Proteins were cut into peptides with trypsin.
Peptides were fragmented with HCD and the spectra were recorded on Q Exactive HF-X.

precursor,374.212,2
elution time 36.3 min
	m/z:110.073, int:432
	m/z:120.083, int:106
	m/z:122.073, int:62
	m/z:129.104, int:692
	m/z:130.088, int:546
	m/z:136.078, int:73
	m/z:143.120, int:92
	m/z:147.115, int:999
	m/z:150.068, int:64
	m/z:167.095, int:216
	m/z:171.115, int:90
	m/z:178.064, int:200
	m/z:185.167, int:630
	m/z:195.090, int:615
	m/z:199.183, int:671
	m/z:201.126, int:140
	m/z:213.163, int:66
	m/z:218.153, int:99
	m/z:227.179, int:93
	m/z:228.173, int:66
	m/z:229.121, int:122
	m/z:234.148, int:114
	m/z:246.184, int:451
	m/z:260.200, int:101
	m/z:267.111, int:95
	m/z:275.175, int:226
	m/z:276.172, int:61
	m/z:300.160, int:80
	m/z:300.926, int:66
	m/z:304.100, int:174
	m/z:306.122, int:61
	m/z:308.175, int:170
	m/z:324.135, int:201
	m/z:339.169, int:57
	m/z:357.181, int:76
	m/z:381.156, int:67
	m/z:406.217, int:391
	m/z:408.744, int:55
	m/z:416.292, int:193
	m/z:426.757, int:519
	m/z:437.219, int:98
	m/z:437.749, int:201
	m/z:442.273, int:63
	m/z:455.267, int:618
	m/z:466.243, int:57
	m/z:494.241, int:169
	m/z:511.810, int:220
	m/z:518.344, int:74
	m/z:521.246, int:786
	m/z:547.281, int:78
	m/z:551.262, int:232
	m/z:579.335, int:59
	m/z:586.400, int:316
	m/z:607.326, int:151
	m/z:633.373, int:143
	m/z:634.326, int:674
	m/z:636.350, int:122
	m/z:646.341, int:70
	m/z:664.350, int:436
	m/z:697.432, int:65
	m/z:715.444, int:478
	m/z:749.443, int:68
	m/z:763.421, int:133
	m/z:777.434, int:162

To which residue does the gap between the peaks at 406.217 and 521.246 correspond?
The separation is 115.029, consistent with aspartate (D) at residue mass 115.027.

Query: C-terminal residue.
K, that is, lysine.

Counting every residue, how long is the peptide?
7 amino acid residues.

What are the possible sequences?
LLDMGAK [secure]

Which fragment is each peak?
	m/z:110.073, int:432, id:?
	m/z:120.083, int:106, id:?
	m/z:122.073, int:62, id:?
	m/z:129.104, int:692, id:y1-18
	m/z:130.088, int:546, id:y1-17
	m/z:136.078, int:73, id:?
	m/z:143.120, int:92, id:?
	m/z:147.115, int:999, id:y1
	m/z:150.068, int:64, id:?
	m/z:167.095, int:216, id:?
	m/z:171.115, int:90, id:?
	m/z:178.064, int:200, id:?
	m/z:185.167, int:630, id:?
	m/z:195.090, int:615, id:?
	m/z:199.183, int:671, id:a2
	m/z:201.126, int:140, id:y2-17
	m/z:213.163, int:66, id:?
	m/z:218.153, int:99, id:y2
	m/z:227.179, int:93, id:b2
	m/z:228.173, int:66, id:?
	m/z:229.121, int:122, id:?
	m/z:234.148, int:114, id:?
	m/z:246.184, int:451, id:?
	m/z:260.200, int:101, id:?
	m/z:267.111, int:95, id:?
	m/z:275.175, int:226, id:y3
	m/z:276.172, int:61, id:?
	m/z:300.160, int:80, id:?
	m/z:300.926, int:66, id:?
	m/z:304.100, int:174, id:int DMG
	m/z:306.122, int:61, id:?
	m/z:308.175, int:170, id:?
	m/z:324.135, int:201, id:?
	m/z:339.169, int:57, id:?
	m/z:357.181, int:76, id:?
	m/z:381.156, int:67, id:?
	m/z:406.217, int:391, id:y4
	m/z:408.744, int:55, id:?
	m/z:416.292, int:193, id:?
	m/z:426.757, int:519, id:?
	m/z:437.219, int:98, id:?
	m/z:437.749, int:201, id:?
	m/z:442.273, int:63, id:?
	m/z:455.267, int:618, id:?
	m/z:466.243, int:57, id:?
	m/z:494.241, int:169, id:?
	m/z:511.810, int:220, id:?
	m/z:518.344, int:74, id:?
	m/z:521.246, int:786, id:y5
	m/z:547.281, int:78, id:?
	m/z:551.262, int:232, id:?
	m/z:579.335, int:59, id:?
	m/z:586.400, int:316, id:?
	m/z:607.326, int:151, id:?
	m/z:633.373, int:143, id:?
	m/z:634.326, int:674, id:y6
	m/z:636.350, int:122, id:?
	m/z:646.341, int:70, id:?
	m/z:664.350, int:436, id:?
	m/z:697.432, int:65, id:?
	m/z:715.444, int:478, id:?
	m/z:749.443, int:68, id:?
	m/z:763.421, int:133, id:?
	m/z:777.434, int:162, id:?
Apparently also in the isolation window: VIGHEGIGIVK, 3+, precursor 374.57. Ions: b2 213.163, y2 246.184, y4 416.292, y6 586.400, y7 715.444, b8 763.421